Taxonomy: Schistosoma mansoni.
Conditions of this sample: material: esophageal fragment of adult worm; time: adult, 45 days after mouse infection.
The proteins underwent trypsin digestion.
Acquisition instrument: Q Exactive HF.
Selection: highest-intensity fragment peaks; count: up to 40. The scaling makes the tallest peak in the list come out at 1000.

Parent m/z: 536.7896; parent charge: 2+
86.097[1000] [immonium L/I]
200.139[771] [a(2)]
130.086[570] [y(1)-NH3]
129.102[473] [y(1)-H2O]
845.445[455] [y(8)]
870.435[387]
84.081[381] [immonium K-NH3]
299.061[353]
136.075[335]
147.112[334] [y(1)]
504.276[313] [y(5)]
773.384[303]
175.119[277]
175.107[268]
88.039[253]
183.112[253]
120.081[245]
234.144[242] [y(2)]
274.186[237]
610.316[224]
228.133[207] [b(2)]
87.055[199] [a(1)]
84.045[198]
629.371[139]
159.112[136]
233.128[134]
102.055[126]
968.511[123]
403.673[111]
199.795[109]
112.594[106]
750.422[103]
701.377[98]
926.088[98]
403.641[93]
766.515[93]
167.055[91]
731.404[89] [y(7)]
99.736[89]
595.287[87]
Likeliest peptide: NLNNLGNVSK (confident)
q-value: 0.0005; From protein: Bicaudal D-like protein (G4V630); Order not fixed by the main ion series: N1-L2, N4-L5, G6-V8